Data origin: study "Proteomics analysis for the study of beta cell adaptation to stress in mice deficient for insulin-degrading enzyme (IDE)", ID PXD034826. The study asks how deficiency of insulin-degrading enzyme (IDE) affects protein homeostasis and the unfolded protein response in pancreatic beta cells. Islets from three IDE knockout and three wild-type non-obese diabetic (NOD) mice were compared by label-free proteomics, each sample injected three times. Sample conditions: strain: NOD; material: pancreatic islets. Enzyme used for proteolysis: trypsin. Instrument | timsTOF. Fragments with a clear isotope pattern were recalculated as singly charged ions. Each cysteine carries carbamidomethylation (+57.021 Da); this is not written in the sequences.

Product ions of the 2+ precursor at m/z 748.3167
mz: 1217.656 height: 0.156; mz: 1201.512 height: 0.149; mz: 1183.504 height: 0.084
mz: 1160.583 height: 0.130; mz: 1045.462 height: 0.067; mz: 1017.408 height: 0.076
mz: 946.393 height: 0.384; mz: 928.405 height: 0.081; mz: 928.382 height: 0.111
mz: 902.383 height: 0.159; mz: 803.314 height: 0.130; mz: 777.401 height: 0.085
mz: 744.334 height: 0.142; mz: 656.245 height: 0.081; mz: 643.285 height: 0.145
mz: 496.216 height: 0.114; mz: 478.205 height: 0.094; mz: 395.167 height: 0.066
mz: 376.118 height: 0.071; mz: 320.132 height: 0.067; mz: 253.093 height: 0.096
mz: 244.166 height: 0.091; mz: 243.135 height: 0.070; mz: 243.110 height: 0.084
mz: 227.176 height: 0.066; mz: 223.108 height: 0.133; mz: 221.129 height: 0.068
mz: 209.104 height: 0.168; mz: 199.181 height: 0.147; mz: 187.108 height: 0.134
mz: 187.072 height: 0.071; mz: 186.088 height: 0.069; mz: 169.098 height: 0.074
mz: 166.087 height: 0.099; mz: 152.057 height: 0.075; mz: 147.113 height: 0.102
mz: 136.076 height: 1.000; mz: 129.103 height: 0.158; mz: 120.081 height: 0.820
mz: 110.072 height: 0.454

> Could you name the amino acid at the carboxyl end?
Phenylalanine, F.

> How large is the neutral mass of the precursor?
Applying (m/z − 1.00728) × 2 yields 1494.619 Da.

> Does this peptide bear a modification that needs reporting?
None to report.

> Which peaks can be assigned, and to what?
166.087 y1 +F | 253.093 b2 +HD | 395.167 b4 +AA | 496.216 b5 +T | 656.245 b6 +C | 803.314 b7 +F | 902.383 b8 +V | 1017.408 b9 +D | 478.205 b5-H2O | 243.110 int(AGN) | 110.072 imm H | 120.081 imm F

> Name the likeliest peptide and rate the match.
HDAATCFVDAGNAF (secure)

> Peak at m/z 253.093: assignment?
The signal at m/z 253.093 is annotated b2: the first 2 residues (HD), charge 1+.

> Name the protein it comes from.
Alpha-soluble NSF attachment protein (Napa, Q9DB05), residues 79 to 92.